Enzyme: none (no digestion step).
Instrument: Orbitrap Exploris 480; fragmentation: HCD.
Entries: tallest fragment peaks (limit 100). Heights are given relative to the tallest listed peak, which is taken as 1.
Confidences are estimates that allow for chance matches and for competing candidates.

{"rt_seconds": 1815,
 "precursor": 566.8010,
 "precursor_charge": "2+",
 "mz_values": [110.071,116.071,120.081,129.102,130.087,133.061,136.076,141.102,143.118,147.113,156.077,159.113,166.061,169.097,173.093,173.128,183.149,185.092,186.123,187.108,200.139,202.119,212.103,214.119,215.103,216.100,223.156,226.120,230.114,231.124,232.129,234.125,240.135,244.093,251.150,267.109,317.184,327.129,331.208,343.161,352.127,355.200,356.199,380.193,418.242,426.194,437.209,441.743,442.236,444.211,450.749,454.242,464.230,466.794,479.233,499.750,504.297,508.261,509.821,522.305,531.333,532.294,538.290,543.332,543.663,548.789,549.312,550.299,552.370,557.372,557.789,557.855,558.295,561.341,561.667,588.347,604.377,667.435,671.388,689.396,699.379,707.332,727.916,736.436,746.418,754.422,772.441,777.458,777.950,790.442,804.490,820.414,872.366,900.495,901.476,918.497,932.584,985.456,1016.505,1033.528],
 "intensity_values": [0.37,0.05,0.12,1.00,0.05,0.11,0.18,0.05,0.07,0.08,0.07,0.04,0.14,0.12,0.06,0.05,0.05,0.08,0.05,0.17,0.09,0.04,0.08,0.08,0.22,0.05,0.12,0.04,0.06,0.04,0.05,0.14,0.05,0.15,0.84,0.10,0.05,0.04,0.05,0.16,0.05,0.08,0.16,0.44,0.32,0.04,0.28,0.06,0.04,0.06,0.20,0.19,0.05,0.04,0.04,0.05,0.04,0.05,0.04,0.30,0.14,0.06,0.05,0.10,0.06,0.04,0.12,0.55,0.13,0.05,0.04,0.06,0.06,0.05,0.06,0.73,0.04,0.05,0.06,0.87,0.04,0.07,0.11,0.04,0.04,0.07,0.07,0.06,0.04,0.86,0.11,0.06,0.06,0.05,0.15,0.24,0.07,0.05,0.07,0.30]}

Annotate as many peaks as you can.
y3 +RGV = 331.208, y4 +S = 418.242, y6 +GL = 588.347, y7 +T = 689.396, y8 +T = 790.442, y9 +Q = 918.497, y10 +D = 1033.528, b2 +VD = 215.103, b3 +Q = 343.161, b4 +T = 444.211, b10^2 = 508.261, y7-H2O = 671.388, y9-H2O = 900.495, y9-NH3 = 901.476, y9-H2O^2 = 450.749, y10-NH3 = 1016.505, b10-NH3^2 = 499.750, a2 = 187.108

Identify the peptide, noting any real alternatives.
VDQTTGLSRGV
ID confidence: 99%

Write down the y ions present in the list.
y3, y4, y6, y7, y8, y9 and y10.

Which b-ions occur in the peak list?
b2, b3, b4 and b10.